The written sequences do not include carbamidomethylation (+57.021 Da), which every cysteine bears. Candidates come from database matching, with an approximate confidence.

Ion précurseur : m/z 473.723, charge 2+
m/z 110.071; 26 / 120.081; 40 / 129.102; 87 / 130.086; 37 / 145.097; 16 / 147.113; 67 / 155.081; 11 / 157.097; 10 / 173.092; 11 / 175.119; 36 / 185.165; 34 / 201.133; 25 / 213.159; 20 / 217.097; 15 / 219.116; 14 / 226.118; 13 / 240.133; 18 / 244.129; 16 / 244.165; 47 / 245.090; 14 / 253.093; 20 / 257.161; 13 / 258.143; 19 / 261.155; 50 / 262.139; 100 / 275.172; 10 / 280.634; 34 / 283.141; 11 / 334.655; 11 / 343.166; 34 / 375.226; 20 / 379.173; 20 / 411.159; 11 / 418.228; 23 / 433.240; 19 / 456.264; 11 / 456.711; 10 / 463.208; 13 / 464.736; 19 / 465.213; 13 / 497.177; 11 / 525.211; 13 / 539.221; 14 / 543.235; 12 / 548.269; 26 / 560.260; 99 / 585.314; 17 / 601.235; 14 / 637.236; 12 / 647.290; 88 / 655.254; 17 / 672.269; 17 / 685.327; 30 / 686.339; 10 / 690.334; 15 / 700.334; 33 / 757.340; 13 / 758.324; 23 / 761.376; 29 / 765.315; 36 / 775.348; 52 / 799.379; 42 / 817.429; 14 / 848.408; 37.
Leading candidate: FNHDSAQK
Estimated confidence: 0.99
Mods: none; Share of listed intensity explained: 33%; Cleavages seen: 7 of 7
Fragment annotation: 110.071 [immonium H]; 120.081 [immonium F]; 129.102 [y1-H2O]; 130.086 [y1-NH3]; 147.113 [y1]; 245.090 [b2-NH3]; 257.161 [y2-H2O]; 258.143 [y2-NH3]; 275.172 [y2]; 334.655 [y6-NH3++]; 343.166 [y6++]; 411.159 [int(HDSA)]; 433.240 [y4]; 465.213 [parent-NH3++]; 497.177 [b4-NH3]; 548.269 [y5]; 601.235 [b5]; 655.254 [b6-NH3]; 672.269 [b6]; 685.327 [y6]; 799.379 [y7]

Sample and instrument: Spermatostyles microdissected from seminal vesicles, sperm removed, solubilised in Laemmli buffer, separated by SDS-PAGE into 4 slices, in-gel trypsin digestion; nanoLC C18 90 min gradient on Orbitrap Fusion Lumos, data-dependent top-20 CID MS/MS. Digestion: trypsin. These spectra were measured on Orbitrap Fusion Lumos.